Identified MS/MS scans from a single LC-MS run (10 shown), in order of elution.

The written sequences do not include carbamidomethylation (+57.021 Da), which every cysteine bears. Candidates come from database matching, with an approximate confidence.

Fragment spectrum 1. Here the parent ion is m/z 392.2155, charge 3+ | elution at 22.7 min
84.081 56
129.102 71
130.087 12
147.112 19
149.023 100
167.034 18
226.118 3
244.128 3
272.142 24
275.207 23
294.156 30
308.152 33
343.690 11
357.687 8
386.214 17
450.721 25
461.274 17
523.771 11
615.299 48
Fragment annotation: 147.112 = y1 +K, 275.207 = y2 +K, 461.274 = y4 +AD, 615.299 = b5, 308.152 = b5^2, 357.687 = b6^2 +V, 450.721 = b8^2 +AD, 129.102 = y1-H2O, 130.087 = y1-NH3, 386.214 = precursor-H2O^3, 294.156 = internal GHV, 84.081 = imm. K-NH3
Matches:
- TYRGHVADKK - fairly confident
Elemental formula: C51H83N17O15 | Theoretical neutral mass: 1173.6255 Da

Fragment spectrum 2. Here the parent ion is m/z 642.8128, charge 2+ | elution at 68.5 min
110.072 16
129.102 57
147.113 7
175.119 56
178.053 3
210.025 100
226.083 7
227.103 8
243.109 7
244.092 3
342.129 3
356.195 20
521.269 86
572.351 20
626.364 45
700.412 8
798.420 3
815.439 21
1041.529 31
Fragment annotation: 175.119 = y1 +R, 572.351 = y5, 700.412 = y6 +Q, 815.439 = y7 +D, 1041.529 = y9 +PE, 521.269 = y9^2, 244.092 = b2 +EN, 798.420 = y7-NH3, 226.083 = b2-H2O, 227.103 = internal PE, 342.129 = internal PED
Matches:
- ENPEDQGLQVR - confident
Elemental formula: C52H85N17O21 | Theoretical neutral mass: 1283.6106 Da

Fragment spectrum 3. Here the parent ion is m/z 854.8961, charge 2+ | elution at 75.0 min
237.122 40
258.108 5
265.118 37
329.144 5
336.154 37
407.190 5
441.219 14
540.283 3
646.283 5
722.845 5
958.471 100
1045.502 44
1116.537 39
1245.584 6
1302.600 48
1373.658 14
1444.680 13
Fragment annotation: 441.219 = y3 +HER, 540.283 = y4 +V, 958.471 = y8, 1045.502 = y9 +S, 1116.537 = y10 +A, 1245.584 = y11 +E, 1302.600 = y12 +G, 1373.658 = y13 +A, 1444.680 = y14 +A, 722.845 = y14^2, 265.118 = b2 +TY, 336.154 = b3 +A, 407.190 = b4 +A, 646.283 = b7-H2O, 237.122 = a2, 258.108 = internal AGE, 329.144 = internal AAGE
Matches:
- TYAAGEASPGTYVHER - confident
Elemental formula: C74H109N21O26 | Theoretical neutral mass: 1707.7853 Da

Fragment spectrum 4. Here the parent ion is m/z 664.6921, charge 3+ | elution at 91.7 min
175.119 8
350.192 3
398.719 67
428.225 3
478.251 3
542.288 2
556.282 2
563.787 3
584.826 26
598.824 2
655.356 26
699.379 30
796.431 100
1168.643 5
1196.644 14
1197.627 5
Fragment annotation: 175.119 = y1 +R, 699.379 = y6, 350.192 = y6^2, 796.431 = y7 +P, 398.719 = y7^2, 428.225 = b4, 556.282 = b5 +Q, 655.356 = b6 +V, 478.251 = b9^2 +KGD, 542.288 = b10^2 +Q, 1196.644 = b11 +L, 598.824 = b11^2, 1168.643 = a11
Matches:
- GRVDQVKGDQLPPALQDR - fairly confident
Elemental formula: C84H142N28O28 | Theoretical neutral mass: 1991.0548 Da

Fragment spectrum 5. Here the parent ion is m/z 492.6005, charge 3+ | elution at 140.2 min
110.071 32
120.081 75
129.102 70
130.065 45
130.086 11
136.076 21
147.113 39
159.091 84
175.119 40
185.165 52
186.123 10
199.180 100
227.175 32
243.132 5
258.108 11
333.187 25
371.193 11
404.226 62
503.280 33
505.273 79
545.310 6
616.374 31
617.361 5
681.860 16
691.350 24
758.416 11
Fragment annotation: 175.119 = y1 +R, 333.187 = y3 +AS, 404.226 = y4 +A, 505.273 = y5 +T, 691.350 = y6 +W, 681.860 = y12^2, 227.175 = b2 +LI, 199.180 = a2, 243.132 = internal LE, 258.108 = internal EQ, 371.193 = internal LEQ, 159.091 = imm. W
Matches:
- LILEQSTWTAASR - confident
Elemental formula: C65H106N18O21 | Theoretical neutral mass: 1474.7780 Da

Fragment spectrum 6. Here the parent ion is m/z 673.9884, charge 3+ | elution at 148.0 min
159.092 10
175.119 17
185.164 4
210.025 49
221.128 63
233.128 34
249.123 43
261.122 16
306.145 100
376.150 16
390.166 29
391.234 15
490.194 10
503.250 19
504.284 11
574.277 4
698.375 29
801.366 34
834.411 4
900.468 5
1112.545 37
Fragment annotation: 175.119 = y1 +R, 698.375 = y6, 900.468 = y8 +TT, 1112.545 = y10 +PD, 801.366 = y14^2, 249.123 = b2 +TF, 306.145 = b3 +G, 221.128 = a2, 233.128 = internal PY-CO, 261.122 = internal PY, 376.150 = internal PYD, 490.194 = internal PYDN
Matches:
- TFGIPYDNPDTTPAHAFR - fairly confident
Elemental formula: C92H130N24O28 | Theoretical neutral mass: 2018.9486 Da

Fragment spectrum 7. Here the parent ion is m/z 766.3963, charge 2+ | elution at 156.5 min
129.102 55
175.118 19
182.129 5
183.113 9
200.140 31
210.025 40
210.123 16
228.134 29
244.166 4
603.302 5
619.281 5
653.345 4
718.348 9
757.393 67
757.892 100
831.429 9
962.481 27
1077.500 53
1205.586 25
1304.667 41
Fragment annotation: 175.118 = y1 +R, 619.281 = y4 +EWE, 718.348 = y5 +V, 831.429 = y6 +L, 962.481 = y7 +M, 1077.500 = y8 +D, 1205.586 = y9 +K, 603.302 = y9^2, 1304.667 = y10 +V, 228.134 = b2 +QV, 210.123 = b2-H2O, 200.140 = a2, 757.393 = precursor-H2O^2, 757.892 = precursor-NH3^2
Matches:
- QVVKDMLVEWER - fairly confident
Elemental formula: C68H110N18O20S | Theoretical neutral mass: 1530.7864 Da

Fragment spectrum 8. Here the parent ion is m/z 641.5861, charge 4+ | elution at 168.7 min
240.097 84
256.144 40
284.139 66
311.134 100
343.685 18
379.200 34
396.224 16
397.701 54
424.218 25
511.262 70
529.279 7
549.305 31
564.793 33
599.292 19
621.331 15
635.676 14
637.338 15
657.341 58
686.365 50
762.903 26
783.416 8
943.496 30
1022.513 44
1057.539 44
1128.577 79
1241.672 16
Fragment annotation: 379.200 = y3 +TMK, 549.305 = y5 +AV, 686.365 = y6 +H, 343.685 = y6^2, 943.496 = y9 +GSI, 1057.539 = y10 +N, 529.279 = y10^2, 1128.577 = y11 +A, 564.793 = y11^2, 1241.672 = y12 +I, 621.331 = y12^2, 762.903 = y14^2 +PW, 240.097 = b2-NH3, 311.134 = b3-NH3, 424.218 = b4-NH3, 657.341 = b6-H2O, 397.701 = b7-H2O^2, 1022.513 = b9-NH3, 511.262 = b9-H2O^2, 637.338 = precursor-NH3^4, 256.144 = internal PW-CO, 284.139 = internal PW
Matches:
- QQAIYAHLNPWIANGSIHAVTMK - fairly confident
Elemental formula: C116H179N33O31S | Theoretical neutral mass: 2562.3165 Da

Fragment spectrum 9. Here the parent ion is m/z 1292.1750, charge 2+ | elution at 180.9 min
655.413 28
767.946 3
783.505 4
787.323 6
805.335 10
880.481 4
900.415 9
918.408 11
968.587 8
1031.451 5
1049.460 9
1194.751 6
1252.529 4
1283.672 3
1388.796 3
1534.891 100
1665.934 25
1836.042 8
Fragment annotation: 655.413 = y7, 783.505 = y8 +K, 968.587 = y10 +NA, 1194.751 = y12 +LI, 1534.891 = y15 +PQD, 767.946 = y15^2, 1665.934 = y16 +M, 1836.042 = y18 +GL, 805.335 = b8, 1049.460 = b10 +LM, 787.323 = b8-H2O, 900.415 = b9-H2O, 1031.451 = b10-H2O, 1283.672 = precursor-NH3^2
Matches:
- LSMAESEGLMPQDLINAKPVAAAVK - fairly confident
Elemental formula: C112H191N29O36S2 | Theoretical neutral mass: 2582.3448 Da

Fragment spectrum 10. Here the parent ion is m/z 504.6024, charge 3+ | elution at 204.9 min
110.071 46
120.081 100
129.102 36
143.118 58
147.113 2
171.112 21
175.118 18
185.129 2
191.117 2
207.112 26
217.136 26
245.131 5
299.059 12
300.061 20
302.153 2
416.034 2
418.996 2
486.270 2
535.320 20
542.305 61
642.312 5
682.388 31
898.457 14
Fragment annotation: 147.113 = y1 +K, 535.320 = y5, 682.388 = y6 +F, 898.457 = y8 +SE, 171.112 = b2 +AV, 302.153 = b3 +M, 486.270 = b5 +LA, 129.102 = y1-H2O, 143.118 = a2, 185.129 = internal LA, 217.136 = internal ML-CO, 245.131 = internal ML, 120.081 = imm. F
Matches:
- AVMLAQSEFGAFLK - confident
Elemental formula: C70H110N16O19S | Theoretical neutral mass: 1510.7854 Da

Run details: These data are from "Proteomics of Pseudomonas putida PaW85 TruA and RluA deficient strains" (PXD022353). The specimen is from Pseudomonas putida KT2440. The sample: strain: PaW85 (KT2440 isogenic); material: whole cells; genotype: rluA deletion; medium: M9 glucose + casamino acids; time: mid-log phase. Digestion: trypsin. For these measurements the instrument was LTQ Orbitrap XL.